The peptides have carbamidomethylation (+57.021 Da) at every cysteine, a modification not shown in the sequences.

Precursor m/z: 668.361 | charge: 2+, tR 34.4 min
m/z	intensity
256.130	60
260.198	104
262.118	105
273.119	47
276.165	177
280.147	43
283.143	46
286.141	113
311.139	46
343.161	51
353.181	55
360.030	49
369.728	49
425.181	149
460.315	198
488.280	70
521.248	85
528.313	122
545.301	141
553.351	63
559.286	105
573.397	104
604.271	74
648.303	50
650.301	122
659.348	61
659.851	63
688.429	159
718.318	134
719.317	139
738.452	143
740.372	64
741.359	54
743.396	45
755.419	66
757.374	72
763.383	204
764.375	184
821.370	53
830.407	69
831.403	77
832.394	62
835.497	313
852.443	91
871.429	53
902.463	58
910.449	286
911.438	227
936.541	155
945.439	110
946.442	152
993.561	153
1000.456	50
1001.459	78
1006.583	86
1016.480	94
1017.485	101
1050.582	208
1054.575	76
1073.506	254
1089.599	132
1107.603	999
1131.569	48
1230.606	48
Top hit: DLGGGTFDISILK
Probability correct: 99%
Chemical formula: C60H98N14O20 | Calculated monoisotopic mass: 1334.7082 Da | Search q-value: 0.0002 | Protein match: Chaperone protein HscA homolog (hscA, Q1D2G2) | Residues: 206-218 | Organism: Myxococcus xanthus | Measured neutral mass: 1334.707 Da | Termini: one end was not made by the enzyme | Residues the ladder does not order: D1-L2, S10-I11, L12-K13
Fragment assignments:
256.130	60	n/a
260.198	104	y2
262.118	105	n/a
273.119	47	int GGGT
276.165	177	n/a
280.147	43	n/a
283.143	46	n/a
286.141	113	b3
311.139	46	n/a
343.161	51	b4
353.181	55	n/a
360.030	49	n/a
369.728	49	n/a
425.181	149	n/a
460.315	198	y4
488.280	70	y9-18^2+
521.248	85	n/a
528.313	122	n/a
545.301	141	y11-18^2+
553.351	63	n/a
559.286	105	n/a
573.397	104	y5
604.271	74	n/a
648.303	50	b7
650.301	122	n/a
659.348	61	parent-18^2+
659.851	63	parent-17^2+
688.429	159	y6
718.318	134	n/a
719.317	139	n/a
738.452	143	n/a
740.372	64	n/a
741.359	54	n/a
743.396	45	n/a
755.419	66	n/a
757.374	72	n/a
763.383	204	n/a
764.375	184	n/a
821.370	53	n/a
830.407	69	n/a
831.403	77	n/a
832.394	62	n/a
835.497	313	y7
852.443	91	n/a
871.429	53	n/a
902.463	58	n/a
910.449	286	n/a
911.438	227	n/a
936.541	155	y8
945.439	110	b10-18
946.442	152	n/a
993.561	153	y9
1000.456	50	n/a
1001.459	78	n/a
1006.583	86	n/a
1016.480	94	n/a
1017.485	101	n/a
1050.582	208	y10
1054.575	76	n/a
1073.506	254	n/a
1089.599	132	y11-18
1107.603	999	y11
1131.569	48	n/a
1230.606	48	n/a

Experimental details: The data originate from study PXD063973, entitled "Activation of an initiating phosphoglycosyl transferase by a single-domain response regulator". The sample under study is from Myxococcus xanthus DK 1622. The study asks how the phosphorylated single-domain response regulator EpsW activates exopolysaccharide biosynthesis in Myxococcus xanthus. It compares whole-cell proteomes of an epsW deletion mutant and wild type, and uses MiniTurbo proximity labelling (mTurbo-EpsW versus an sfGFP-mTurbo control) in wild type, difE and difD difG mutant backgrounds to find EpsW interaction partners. Sample conditions: strain: DK1622 background; material: cells. The protein sample was treated with trypsin for digestion. The spectra come from Orbitrap Exploris 480, and fragmentation was by HCD.